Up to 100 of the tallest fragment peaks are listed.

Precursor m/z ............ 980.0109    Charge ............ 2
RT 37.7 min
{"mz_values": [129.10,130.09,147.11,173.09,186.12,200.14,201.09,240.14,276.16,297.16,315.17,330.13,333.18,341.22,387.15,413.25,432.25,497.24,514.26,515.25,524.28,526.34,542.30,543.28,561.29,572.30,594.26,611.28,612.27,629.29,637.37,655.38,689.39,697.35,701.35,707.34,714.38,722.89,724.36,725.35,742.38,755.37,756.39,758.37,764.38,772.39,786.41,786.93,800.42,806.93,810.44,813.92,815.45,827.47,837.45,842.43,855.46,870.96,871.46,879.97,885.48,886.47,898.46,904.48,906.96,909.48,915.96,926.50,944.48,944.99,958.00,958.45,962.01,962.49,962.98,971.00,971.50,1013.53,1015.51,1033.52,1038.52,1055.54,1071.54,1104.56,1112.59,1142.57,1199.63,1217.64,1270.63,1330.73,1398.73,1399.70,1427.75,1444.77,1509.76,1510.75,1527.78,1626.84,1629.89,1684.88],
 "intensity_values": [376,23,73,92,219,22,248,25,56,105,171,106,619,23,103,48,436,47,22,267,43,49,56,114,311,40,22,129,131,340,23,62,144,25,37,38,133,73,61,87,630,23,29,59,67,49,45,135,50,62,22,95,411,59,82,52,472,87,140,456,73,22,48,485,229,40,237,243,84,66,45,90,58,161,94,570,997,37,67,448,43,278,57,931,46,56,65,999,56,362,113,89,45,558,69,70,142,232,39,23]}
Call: AEEGKNILAESQKEVGEK
Confidence: 99%
Modified residues: none
Calculated monoisotopic mass: 1957.9956 Da
Bond coverage: 16 of 17
Species: Homo sapiens
Observed mass: 1958.007 Da
Stretches of unproven order: A1-E2
Peaks accounted for:
147.11 → y1
276.16 → y2
333.18 → y3
432.25 → y4
561.29 → y5
689.39 → y6
904.48 → y8
1033.52 → y9
1104.56 → y10
1217.64 → y11
1330.73 → y12
1444.77 → y13
722.89 → y13++
786.93 → y14++
1629.89 → y15
815.45 → y15++
879.97 → y16++
201.09 → b2
330.13 → b3
387.15 → b4
515.25 → b5
629.29 → b6
742.38 → b7
855.46 → b8
926.50 → b9
1055.54 → b10
1142.57 → b11
1270.63 → b12
1398.73 → b13
1527.78 → b14
764.38 → b14++
1626.84 → b15
813.92 → b15++
842.43 → b16++
906.96 → b17++
129.10 → y1-H2O
130.09 → y1-NH3
315.17 → y3-H2O
543.28 → y5-H2O
800.42 → y7-NH3
886.47 → y8-H2O
1015.51 → y9-H2O
1199.63 → y11-H2O
1427.75 → y13-NH3
714.38 → y13-NH3++
870.96 → y16-H2O++
871.46 → y16-NH3++
497.24 → b5-H2O
611.28 → b6-H2O
612.27 → b6-NH3
724.36 → b7-H2O
725.35 → b7-NH3
837.45 → b8-H2O
909.48 → b9-NH3
1038.52 → b10-NH3
1509.76 → b14-H2O
1510.75 → b14-NH3
173.09 → a2
827.47 → a8
971.00 → prec-H2O++
971.50 → prec-NH3++
186.12 → int(GK)
341.22 → int(NIL)
413.25 → int(GKNI)

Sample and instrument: The specimen is from Homo sapiens. Protein cleavage by trypsin. Acquired with HCD fragmentation.